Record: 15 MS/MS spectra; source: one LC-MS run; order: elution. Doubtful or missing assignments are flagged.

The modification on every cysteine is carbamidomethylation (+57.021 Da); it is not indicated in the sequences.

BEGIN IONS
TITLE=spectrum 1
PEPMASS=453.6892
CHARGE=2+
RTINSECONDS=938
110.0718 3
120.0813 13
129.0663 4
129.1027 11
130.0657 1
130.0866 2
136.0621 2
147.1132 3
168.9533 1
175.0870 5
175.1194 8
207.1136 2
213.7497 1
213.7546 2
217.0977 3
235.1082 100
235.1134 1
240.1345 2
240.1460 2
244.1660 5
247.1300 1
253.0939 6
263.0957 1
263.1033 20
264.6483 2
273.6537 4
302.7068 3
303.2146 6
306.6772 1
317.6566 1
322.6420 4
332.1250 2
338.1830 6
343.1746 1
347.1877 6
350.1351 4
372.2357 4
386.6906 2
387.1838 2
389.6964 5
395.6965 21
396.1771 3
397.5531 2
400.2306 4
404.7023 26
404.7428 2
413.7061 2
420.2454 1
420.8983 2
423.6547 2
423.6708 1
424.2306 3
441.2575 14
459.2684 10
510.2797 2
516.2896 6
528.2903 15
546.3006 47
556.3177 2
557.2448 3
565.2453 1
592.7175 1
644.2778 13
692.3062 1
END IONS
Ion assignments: {"175.1194": "y(1)+ +R", "303.2146": "y(2)+ +K", "557.2448": "y(4)+ +SS(ph)", "644.2778": "y(5)+ +S", "322.6420": "y(5)++", "396.1771": "y(6)++ +F", "263.1033": "b(2)+ +DF", "350.1351": "b(3)+ +S", "372.2357": "y(3)-H3PO4+", "459.2684": "y(4)-H3PO4+", "546.3006": "y(5)-H3PO4+", "273.6537": "y(5)-H3PO4++", "347.1877": "y(6)-H3PO4++", "332.1250": "b(3)-H2O+", "235.1082": "a(2)+", "404.7023": "p-H3PO4++", "120.0813": "Imm-F"}
Proposed sequence: DFSSS(ph)KR
Chance of being right: 60%
Also possible: DFSS(ph)SKR (35%)

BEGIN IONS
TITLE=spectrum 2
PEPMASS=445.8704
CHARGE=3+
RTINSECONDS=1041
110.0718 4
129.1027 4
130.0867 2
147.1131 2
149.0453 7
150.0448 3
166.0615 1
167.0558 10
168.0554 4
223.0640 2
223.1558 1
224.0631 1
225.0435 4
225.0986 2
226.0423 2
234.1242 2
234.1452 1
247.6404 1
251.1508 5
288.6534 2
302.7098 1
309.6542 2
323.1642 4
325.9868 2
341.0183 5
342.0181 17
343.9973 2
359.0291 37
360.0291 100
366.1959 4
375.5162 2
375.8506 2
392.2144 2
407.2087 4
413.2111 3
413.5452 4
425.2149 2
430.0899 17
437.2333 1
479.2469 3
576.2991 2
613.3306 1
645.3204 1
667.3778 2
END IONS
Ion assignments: {"147.1131": "y(1)+ +K", "234.1452": "y(2)+ +S", "392.2144": "y(4)+ +SA", "479.2469": "y(5)+ +S", "576.2991": "y(6)+ +P", "288.6534": "y(6)++", "251.1508": "b(2)+ +LH", "425.2149": "b(4)+ +SS", "129.1027": "y(1)-H2O+", "130.0867": "y(1)-NH3+", "645.3204": "y(7)-H3PO4+", "323.1642": "y(7)-H3PO4++", "407.2087": "b(4)-H2O+", "223.1558": "a(2)+", "413.2111": "p-H3PO4+++", "110.0718": "Imm-H", "413.5452": "p-H3PO4+++ M+1"}
Proposed sequence: LHSSPAS(ph)PSSASK
Chance of being right: 90%
Also possible: -

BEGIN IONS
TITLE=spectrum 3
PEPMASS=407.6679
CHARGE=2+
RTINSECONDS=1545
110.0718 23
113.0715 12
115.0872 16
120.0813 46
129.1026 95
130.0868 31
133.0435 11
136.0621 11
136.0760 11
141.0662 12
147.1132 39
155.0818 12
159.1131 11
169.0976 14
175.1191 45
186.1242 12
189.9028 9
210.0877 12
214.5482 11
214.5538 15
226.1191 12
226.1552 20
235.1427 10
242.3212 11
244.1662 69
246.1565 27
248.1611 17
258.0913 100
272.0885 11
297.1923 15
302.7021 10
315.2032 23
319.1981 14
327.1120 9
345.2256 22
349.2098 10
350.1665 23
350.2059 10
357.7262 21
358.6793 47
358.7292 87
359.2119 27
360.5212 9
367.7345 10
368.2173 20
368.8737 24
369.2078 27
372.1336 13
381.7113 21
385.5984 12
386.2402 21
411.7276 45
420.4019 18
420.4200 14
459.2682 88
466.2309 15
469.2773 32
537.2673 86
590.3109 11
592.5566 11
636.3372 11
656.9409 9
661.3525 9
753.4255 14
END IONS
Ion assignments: {"175.1191": "y(1)+ +R", "246.1565": "y(2)+ +A", "345.2256": "y(3)+ +V", "459.2682": "y(4)+ +N", "590.3109": "y(5)+ +M", "258.0913": "b(3)-H3PO4+", "372.1336": "b(4)-H3PO4+", "358.6793": "p-H3PO4++"}
Proposed sequence: S(ph)GMNVAR
Chance of being right: 99%
Also possible: -

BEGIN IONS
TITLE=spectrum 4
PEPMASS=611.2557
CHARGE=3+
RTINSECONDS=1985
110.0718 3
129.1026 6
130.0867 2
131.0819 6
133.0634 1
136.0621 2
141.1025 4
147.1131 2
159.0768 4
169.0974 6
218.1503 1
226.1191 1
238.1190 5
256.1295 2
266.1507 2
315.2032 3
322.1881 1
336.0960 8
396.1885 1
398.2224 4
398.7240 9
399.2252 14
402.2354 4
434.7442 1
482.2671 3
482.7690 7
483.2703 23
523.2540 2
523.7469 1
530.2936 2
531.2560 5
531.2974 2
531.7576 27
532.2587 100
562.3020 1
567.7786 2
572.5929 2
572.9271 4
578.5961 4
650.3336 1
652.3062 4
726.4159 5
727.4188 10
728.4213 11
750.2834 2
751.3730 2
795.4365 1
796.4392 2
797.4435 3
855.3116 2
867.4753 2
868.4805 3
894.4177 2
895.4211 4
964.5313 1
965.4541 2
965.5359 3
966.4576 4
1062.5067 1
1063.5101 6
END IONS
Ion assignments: {"322.1881": "y(2)+ +FR", "750.2834": "y(6)+", "855.3116": "b(7)+", "652.3062": "y(6)-H3PO4+", "751.3730": "y(7)-H3PO4+", "578.5961": "p-H3PO4+++", "110.0718": "Imm-H"}
Proposed sequence: HTENEEDKVS(ph)SSSFR
Chance of being right: 30%
Also possible: HTENEEDKVSSSS(ph)FR (20%); HTENEEDKVSS(ph)SSFR (20%); HTENEEDKVSSS(ph)SFR (15%)

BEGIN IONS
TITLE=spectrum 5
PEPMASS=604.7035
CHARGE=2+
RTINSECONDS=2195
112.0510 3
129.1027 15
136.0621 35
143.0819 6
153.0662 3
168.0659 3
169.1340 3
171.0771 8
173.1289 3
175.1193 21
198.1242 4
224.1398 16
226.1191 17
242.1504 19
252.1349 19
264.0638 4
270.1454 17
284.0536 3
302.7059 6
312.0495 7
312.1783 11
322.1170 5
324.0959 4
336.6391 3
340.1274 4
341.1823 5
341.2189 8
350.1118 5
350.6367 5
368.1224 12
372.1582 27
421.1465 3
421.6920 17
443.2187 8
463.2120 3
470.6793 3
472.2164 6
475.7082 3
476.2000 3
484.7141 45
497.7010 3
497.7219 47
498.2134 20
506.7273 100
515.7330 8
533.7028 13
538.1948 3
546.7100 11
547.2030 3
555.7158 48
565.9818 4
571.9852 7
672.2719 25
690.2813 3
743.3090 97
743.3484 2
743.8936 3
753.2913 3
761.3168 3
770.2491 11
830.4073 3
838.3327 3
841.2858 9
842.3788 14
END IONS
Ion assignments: {"175.1193": "y(1)+ +R", "312.1783": "y(2)+ +H", "443.2187": "y(3)+ +M", "770.2491": "y(5)+ +S(ph)C", "841.2858": "y(6)+ +A", "421.1465": "y(6)++", "470.6793": "y(7)++ +V", "368.1224": "b(3)+ +S(ph)TV", "672.2719": "y(5)-H3PO4+", "336.6391": "y(5)-H3PO4++", "743.3090": "y(6)-H3PO4+", "372.1582": "y(6)-H3PO4++", "842.3788": "y(7)-H3PO4+", "421.6920": "y(7)-H3PO4++", "472.2164": "y(8)-H3PO4++", "171.0771": "b(2)-H3PO4+", "270.1454": "b(3)-H3PO4+", "350.1118": "b(3)-H2O+", "341.1823": "b(4)-H3PO4+", "340.1274": "a(3)+", "555.7158": "p-H3PO4++"}
Proposed sequence: S(ph)TVAS(ph)CMHR
Chance of being right: 95%
Also possible: -

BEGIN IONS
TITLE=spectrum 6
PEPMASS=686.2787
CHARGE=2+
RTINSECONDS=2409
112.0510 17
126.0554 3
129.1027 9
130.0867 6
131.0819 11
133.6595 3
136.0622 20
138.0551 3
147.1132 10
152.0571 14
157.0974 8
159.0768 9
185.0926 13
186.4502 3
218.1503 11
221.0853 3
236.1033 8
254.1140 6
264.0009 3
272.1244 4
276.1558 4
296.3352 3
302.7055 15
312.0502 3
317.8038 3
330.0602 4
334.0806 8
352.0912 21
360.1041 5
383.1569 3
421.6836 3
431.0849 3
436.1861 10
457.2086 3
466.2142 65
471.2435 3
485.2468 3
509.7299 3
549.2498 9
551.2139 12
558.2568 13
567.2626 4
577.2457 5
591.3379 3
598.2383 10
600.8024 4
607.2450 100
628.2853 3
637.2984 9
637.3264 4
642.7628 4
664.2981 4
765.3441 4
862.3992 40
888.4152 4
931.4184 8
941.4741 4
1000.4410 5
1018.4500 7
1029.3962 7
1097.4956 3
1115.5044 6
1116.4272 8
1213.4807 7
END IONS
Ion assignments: {"147.1132": "y(1)+ +K", "276.1558": "y(2)+ +E", "436.1861": "y(3)+ +C", "551.2139": "y(4)+ +D", "664.2981": "y(5)+ +L", "765.3441": "y(6)+ +T", "862.3992": "y(7)+ +P", "1029.3962": "y(8)+ +S(ph)", "1116.4272": "y(9)+ +S", "1213.4807": "y(10)+ +P", "607.2450": "y(10)++", "642.7628": "y(11)++ +A", "159.0768": "b(2)+ +SA", "129.1027": "y(1)-H2O+", "130.0867": "y(1)-NH3+", "931.4184": "y(8)-H3PO4+", "466.2142": "y(8)-H3PO4++", "1018.4500": "y(9)-H3PO4+", "509.7299": "y(9)-H3PO4++", "1115.5044": "y(10)-H3PO4+", "558.2568": "y(10)-H3PO4++", "598.2383": "y(10)-H2O++", "131.0819": "a(2)+", "157.0974": "internal-PS-CO", "185.0926": "internal-PS", "334.0806": "internal-PSS(ph)-H2O", "352.0912": "internal-PSS(ph)"}
Proposed sequence: SAPSS(ph)PTLDCEK
Chance of being right: 99%
Also possible: -

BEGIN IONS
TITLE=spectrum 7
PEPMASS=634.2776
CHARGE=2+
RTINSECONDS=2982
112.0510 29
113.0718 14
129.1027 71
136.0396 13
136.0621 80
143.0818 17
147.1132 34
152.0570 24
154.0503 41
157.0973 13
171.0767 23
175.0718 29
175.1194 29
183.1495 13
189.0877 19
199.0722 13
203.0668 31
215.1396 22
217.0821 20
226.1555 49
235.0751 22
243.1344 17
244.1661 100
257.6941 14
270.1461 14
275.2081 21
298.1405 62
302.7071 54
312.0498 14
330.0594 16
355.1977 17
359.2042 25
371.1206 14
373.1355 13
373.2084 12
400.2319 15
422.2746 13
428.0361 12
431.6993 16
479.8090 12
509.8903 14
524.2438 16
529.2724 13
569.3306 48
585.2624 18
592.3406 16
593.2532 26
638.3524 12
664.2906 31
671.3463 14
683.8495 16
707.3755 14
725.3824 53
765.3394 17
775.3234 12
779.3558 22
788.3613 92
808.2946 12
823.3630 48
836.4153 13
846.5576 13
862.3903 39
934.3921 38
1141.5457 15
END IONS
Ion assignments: {"147.1132": "y(1)+ +K", "244.1661": "y(2)+ +P", "373.2084": "y(3)+ +E", "569.3306": "y(5)+ +PV", "823.3630": "y(7)+ +SS(ph)", "203.0668": "b(2)+ +DS", "129.1027": "y(1)-H2O+", "226.1555": "y(2)-H2O+", "355.1977": "y(3)-H2O+", "638.3524": "y(6)-H3PO4+", "725.3824": "y(7)-H3PO4+", "934.3921": "y(8)-H2O+", "524.2438": "y(9)-H2O++", "298.1405": "b(3)-H2O+", "175.0718": "a(2)+"}
Proposed sequence: DSLESS(ph)PVEPK
Chance of being right: 95%
Also possible: -

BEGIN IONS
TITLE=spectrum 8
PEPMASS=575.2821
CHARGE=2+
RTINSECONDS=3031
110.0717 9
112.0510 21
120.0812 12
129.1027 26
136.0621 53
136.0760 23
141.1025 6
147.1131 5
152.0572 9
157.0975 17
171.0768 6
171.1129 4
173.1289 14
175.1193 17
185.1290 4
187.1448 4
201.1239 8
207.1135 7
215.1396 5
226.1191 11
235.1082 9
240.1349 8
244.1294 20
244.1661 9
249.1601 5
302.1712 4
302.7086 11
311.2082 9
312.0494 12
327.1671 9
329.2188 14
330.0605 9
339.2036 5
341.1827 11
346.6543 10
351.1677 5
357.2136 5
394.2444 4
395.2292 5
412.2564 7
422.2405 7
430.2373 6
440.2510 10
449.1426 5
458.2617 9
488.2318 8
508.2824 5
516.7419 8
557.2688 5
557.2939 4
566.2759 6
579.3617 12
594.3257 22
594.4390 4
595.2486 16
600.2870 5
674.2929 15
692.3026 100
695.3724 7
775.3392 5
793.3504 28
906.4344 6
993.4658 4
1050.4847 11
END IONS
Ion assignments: {"147.1131": "y(1)+ +K", "244.1661": "y(2)+ +P", "595.2486": "y(5)+ +PSS(ph)", "692.3026": "y(6)+ +P", "346.6543": "y(6)++", "793.3504": "y(7)+ +T", "906.4344": "y(8)+ +L", "993.4658": "y(9)+ +S", "1050.4847": "y(10)+ +G", "157.0975": "b(2)+ +VG", "244.1294": "b(3)+ +S", "357.2136": "b(4)+ +L", "458.2617": "b(5)+ +T", "594.3257": "y(6)-H3PO4+", "674.2929": "y(6)-H2O+", "695.3724": "y(7)-H3PO4+", "775.3392": "y(7)-H2O+", "488.2318": "y(9)-H2O++", "516.7419": "y(10)-H2O++", "226.1191": "b(3)-H2O+", "339.2036": "b(4)-H2O+", "440.2510": "b(5)-H2O+", "129.1027": "a(2)+", "329.2188": "a(4)+", "566.2759": "p-H2O++", "173.1289": "internal-SL-CO", "187.1448": "internal-LT-CO", "201.1239": "internal-SL", "215.1396": "internal-LT", "302.1712": "internal-SLT", "449.1426": "internal-PPSS(ph)"}
Proposed sequence: VGSLTPPSS(ph)PK
Chance of being right: 80%
Also possible: VGSLTPPS(ph)SPK (15%)

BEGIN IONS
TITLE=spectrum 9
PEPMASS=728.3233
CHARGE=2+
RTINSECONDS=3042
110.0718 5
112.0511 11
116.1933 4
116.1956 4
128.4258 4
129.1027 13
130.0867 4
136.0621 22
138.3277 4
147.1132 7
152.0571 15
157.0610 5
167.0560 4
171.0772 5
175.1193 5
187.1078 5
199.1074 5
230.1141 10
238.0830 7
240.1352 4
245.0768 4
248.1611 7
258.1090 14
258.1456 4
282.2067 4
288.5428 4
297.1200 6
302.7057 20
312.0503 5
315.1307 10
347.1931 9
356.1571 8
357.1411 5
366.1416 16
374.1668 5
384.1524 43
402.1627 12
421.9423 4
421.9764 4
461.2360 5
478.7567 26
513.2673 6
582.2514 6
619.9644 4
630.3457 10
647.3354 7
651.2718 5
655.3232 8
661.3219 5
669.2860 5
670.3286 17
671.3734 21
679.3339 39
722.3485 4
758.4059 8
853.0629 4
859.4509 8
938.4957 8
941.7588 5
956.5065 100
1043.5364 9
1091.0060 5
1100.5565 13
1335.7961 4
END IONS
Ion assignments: {"147.1132": "y(1)+ +K", "347.1931": "y(3)+ +AE", "461.2360": "y(4)+ +N", "671.3734": "y(6)+ +PL", "758.4059": "y(7)+ +S", "859.4509": "y(8)+ +T", "956.5065": "y(9)+ +P", "478.7567": "y(9)++", "1043.5364": "y(10)+ +S", "1100.5565": "y(11)+ +G", "129.1027": "y(1)-H2O+", "130.0867": "y(1)-NH3+", "258.1456": "y(2)-H2O+", "938.4957": "y(9)-H2O+", "513.2673": "y(10)-H2O++", "157.0610": "b(2)-H3PO4+", "258.1090": "b(3)-H3PO4+", "315.1307": "b(4)-H3PO4+", "402.1627": "b(5)-H3PO4+", "679.3339": "p-H3PO4++", "199.1074": "internal-PT"}
Proposed sequence: SS(ph)TGSPTSPLNAEK
Chance of being right: 55%
Also possible: S(ph)STGSPTSPLNAEK (40%)

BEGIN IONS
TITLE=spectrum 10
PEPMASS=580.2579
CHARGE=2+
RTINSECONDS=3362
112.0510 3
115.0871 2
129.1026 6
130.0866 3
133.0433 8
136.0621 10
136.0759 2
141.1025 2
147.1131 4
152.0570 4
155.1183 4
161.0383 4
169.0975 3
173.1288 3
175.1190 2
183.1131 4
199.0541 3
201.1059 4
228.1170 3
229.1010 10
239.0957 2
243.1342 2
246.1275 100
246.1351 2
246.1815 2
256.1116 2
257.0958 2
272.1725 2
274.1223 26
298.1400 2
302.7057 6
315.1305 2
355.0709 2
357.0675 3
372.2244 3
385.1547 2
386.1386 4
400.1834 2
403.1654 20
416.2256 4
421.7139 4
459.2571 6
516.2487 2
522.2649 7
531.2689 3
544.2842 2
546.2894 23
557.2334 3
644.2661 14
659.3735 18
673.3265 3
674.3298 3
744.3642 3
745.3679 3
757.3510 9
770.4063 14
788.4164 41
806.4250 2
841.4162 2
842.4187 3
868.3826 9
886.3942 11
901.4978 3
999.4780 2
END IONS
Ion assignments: {"147.1131": "y(1)+ +K", "246.1815": "y(2)+ +V", "557.2334": "y(5)+ +SGS(ph)", "644.2661": "y(6)+ +S", "757.3510": "y(7)+ +L", "886.3942": "y(8)+ +E", "999.4780": "y(9)+ +I", "274.1223": "b(2)+ +CI", "403.1654": "b(3)+ +E", "516.2487": "b(4)+ +L", "129.1026": "y(1)-H2O+", "130.0866": "y(1)-NH3+", "372.2244": "y(4)-H3PO4+", "459.2571": "y(5)-H3PO4+", "546.2894": "y(6)-H3PO4+", "659.3735": "y(7)-H3PO4+", "788.4164": "y(8)-H3PO4+", "868.3826": "y(8)-H2O+", "901.4978": "y(9)-H3PO4+", "256.1116": "b(2)-H2O+", "385.1547": "b(3)-H2O+", "133.0433": "a(1)+", "246.1275": "a(2)+", "531.2689": "p-H3PO4++", "243.1342": "internal-IE"}
Proposed sequence: CIELSSGS(ph)VK
Chance of being right: 60%
Also possible: CIELSS(ph)GSVK (40%)

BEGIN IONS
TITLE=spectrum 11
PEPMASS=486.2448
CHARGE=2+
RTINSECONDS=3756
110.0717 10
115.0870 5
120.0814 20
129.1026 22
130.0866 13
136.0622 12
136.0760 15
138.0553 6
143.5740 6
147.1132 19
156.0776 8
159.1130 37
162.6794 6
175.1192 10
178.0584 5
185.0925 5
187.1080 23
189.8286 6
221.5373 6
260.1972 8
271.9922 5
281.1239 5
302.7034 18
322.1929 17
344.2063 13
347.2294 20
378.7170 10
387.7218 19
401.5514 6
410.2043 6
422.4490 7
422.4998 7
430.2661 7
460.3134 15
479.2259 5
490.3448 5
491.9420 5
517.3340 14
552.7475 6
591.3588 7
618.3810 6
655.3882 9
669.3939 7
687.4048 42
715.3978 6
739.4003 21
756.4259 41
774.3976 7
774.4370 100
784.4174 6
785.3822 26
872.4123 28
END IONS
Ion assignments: {"147.1132": "y(1)+ +K", "260.1972": "y(2)+ +L", "347.2294": "y(3)+ +S", "460.3134": "y(4)+ +L", "517.3340": "y(5)+ +G", "618.3810": "y(6)+ +T", "785.3822": "y(7)+ +S(ph)", "872.4123": "y(8)+ +S", "187.1080": "b(2)+ +VS", "129.1026": "y(1)-H2O+", "130.0866": "y(1)-NH3+", "687.4048": "y(7)-H3PO4+", "344.2063": "y(7)-H3PO4++", "774.4370": "y(8)-H3PO4+", "387.7218": "y(8)-H3PO4++", "159.1130": "a(2)+"}
Proposed sequence: VSS(ph)TGLSLK
Chance of being right: 95%
Also possible: -

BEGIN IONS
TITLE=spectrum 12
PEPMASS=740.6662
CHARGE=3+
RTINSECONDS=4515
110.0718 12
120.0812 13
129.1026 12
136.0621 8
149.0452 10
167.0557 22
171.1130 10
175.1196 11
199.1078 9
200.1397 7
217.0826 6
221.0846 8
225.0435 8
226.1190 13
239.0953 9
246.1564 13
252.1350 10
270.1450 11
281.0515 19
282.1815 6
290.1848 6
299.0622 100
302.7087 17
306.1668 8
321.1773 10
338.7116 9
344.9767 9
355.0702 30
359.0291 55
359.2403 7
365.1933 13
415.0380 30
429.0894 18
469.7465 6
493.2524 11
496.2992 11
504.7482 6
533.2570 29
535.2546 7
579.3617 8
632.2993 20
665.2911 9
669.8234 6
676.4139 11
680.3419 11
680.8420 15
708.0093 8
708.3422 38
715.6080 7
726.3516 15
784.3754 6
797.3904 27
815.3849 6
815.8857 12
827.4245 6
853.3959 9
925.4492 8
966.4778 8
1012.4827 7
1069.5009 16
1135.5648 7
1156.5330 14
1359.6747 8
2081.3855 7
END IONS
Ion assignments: {"175.1196": "y(1)+ +R", "246.1564": "y(2)+ +A", "359.2403": "y(3)+ +I", "496.2992": "y(4)+ +H", "306.1668": "y(5)++ +D", "726.3516": "y(6)+ +D", "797.3904": "y(7)+ +A", "925.4492": "y(8)+ +Q", "1012.4827": "y(9)+ +S", "1069.5009": "y(10)+ +G", "535.2546": "y(10)++", "1156.5330": "y(11)+ +S", "365.1933": "b(3)+ +NLH", "493.2524": "b(4)+ +Q", "784.3754": "b(7)+ +SGF", "708.3422": "y(6)-H2O+", "669.8234": "y(13)-H3PO4++", "815.3849": "y(16)-H3PO4++", "853.3959": "b(8)-H3PO4+", "966.4778": "b(9)-H3PO4+", "200.1397": "a(2)+", "708.0093": "p-H3PO4+++", "110.0718": "Imm-H", "120.0812": "Imm-F", "815.8857": "y(16)-H3PO4++ M+1"}
Proposed sequence: NLHQSGFS(ph)LSGSQADDHIAR
Chance of being right: 98%
Also possible: -

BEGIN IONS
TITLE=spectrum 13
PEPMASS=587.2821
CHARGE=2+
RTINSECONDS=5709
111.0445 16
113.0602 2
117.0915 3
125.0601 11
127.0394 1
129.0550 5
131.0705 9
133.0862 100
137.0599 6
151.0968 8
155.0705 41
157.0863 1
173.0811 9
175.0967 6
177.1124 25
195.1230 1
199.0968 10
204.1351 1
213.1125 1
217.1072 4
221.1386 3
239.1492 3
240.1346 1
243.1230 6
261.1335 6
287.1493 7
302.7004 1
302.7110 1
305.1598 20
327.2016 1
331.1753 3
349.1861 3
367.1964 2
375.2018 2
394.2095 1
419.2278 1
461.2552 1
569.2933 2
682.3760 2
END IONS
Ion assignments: {"204.1351": "y(2)+ +GK", "569.2933": "y(5)+ +TYT", "682.3760": "y(6)+ +L", "461.2552": "y(9)-H3PO4++", "394.2095": "b(5)-H3PO4+"}
Proposed sequence: GPS(ph)GLLTYTGK
Chance of being right: 90%
Also possible: -

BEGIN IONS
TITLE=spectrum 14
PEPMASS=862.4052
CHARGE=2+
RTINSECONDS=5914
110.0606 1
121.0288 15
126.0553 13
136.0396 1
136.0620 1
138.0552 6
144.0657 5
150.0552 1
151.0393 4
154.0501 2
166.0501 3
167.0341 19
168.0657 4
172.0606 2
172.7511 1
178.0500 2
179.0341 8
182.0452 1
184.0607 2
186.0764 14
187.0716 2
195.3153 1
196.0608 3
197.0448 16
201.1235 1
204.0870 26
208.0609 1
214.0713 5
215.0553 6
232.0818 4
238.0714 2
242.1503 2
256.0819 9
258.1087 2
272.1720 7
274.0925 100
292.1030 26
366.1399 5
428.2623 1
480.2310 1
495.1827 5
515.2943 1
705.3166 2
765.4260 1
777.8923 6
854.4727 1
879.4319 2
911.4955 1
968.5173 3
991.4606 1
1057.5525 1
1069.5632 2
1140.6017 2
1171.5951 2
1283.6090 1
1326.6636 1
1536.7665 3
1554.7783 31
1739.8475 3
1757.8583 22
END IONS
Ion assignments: {"272.1720": "y(2)+ +PR", "991.4606": "y(9)+", "242.1503": "b(2)+ +LQ", "765.4260": "y(7)-H3PO4+"}
Proposed sequence: LQESFQGAPDVIS(ph)PR
Chance of being right: 55%
Also possible: LQES(ph)FQGAPDVISPR (35%)

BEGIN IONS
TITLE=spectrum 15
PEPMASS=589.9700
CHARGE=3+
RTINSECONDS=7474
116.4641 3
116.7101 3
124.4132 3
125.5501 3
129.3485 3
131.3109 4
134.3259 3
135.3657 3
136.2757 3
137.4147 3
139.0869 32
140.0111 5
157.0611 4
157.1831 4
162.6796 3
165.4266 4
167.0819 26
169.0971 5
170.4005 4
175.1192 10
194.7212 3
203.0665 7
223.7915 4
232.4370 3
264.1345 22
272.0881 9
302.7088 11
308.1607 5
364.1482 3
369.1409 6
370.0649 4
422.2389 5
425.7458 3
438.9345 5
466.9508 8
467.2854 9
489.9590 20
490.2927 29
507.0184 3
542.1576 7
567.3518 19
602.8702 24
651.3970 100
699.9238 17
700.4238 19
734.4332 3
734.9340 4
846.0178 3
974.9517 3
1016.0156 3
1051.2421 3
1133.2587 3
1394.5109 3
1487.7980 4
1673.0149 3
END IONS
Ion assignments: {"175.1192": "y(1)+ +R", "567.3518": "y(9)++", "602.8702": "y(10)++ +A", "651.3970": "y(11)++ +P", "699.9238": "y(12)++ +P", "466.9508": "y(12)+++", "203.0665": "b(2)+ +SD", "370.0649": "b(3)+ +S(ph)", "734.4332": "y(13)-H3PO4++", "272.0881": "b(3)-H3PO4+", "369.1409": "b(4)-H3PO4+", "467.2854": "y(12)+++ M+1", "700.4238": "y(12)++ M+1", "734.9340": "y(13)-H3PO4++ M+1"}
Proposed sequence: SDS(ph)PPAPLRPWVPLR
Chance of being right: 90%
Also possible: -

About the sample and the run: Taxonomy: Homo sapiens. Recorded for this sample: material: brain tissue, hippocampal formation; clinical group: Alzheimer's disease (Braak stage III-IV); extract: Fe(III)-IMAC phosphopeptide enrichment. enzyme=trypsin. Measured on Q Exactive HF (HCD).